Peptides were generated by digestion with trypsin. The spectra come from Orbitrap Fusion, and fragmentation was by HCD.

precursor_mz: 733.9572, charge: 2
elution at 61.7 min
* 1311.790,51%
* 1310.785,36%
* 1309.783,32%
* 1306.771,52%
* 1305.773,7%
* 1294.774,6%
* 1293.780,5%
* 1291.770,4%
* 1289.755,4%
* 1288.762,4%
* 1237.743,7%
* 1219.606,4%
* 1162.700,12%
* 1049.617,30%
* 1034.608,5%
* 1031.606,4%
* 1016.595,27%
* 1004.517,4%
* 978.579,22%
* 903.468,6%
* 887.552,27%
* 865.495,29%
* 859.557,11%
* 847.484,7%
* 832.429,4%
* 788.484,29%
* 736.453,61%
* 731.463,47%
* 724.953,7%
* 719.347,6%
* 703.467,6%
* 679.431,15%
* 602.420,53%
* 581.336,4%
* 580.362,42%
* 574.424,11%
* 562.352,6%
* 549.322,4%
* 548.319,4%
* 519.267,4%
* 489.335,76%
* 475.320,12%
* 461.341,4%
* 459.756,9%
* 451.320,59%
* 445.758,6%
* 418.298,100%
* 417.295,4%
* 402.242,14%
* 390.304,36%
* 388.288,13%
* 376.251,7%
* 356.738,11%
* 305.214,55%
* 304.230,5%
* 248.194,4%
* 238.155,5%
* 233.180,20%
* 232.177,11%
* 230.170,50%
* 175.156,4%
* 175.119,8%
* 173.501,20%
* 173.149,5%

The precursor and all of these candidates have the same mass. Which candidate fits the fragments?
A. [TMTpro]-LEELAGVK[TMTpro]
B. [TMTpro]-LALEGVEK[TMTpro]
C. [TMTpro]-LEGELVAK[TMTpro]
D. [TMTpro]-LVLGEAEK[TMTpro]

B, which is [TMTpro]-LALEGVEK[TMTpro]. Matched fragment ions of the b and y series: 4 for A, 14 for B, 4 for C and 6 for D.

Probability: 99%
Labelled peaks:
mz,ion
451.320,y1
580.362,y2
679.431,y3
736.453,y4
865.495,y5
978.579,y6
1049.617,y7
418.298,b1
489.335,b2
602.420,b3
731.463,b4
788.484,b5
887.552,b6
1016.595,b7
562.352,y2-H2O
847.484,y5-H2O
1031.606,y7-H2O
390.304,a1
461.341,a2
574.424,a3
703.467,a4
859.557,a6
724.953,p-H2O++
305.214,cleaved tag